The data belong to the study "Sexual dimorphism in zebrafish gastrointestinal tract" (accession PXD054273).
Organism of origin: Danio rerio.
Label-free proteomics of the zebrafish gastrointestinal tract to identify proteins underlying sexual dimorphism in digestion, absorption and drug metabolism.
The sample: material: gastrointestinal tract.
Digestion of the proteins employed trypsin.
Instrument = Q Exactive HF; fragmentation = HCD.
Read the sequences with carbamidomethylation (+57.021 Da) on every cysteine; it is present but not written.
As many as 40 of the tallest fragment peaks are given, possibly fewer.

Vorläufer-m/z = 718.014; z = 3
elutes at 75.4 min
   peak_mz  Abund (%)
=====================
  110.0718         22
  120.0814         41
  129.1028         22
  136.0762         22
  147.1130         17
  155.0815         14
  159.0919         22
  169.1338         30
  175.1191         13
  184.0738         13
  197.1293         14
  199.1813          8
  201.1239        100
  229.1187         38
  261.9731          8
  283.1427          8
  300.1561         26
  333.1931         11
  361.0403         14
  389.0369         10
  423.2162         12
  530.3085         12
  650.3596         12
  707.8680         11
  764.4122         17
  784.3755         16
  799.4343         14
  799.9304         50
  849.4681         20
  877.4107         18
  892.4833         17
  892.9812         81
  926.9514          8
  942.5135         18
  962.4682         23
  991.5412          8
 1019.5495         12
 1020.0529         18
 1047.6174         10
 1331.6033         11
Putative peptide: DIAVWHVHNDNELEFWK, 90%
Modified residues: none | Chemical formula: C100H138N26O28 | Theoretical neutral mass: 2151.0174 Da | Precursor neutral mass: 2151.020 Da | Residues whose order the peaks leave open: D1-I2, H6-V7, H8-F15
Peak labels: 147.1130 (y1) | 333.1931 (y2) | 1331.6033 (y10) | 784.3755 (y12 2+) | 877.4107 (y13 2+) | 926.9514 (y14 2+) | 962.4682 (y15 2+) | 229.1187 (b2) | 300.1561 (b3) | 129.1028 (y1-H2O) | 201.1239 (a2) | 423.2162 (internal VWH) | 110.0718 (Imm-H) | 120.0814 (Imm-F) | 159.0919 (Imm-W)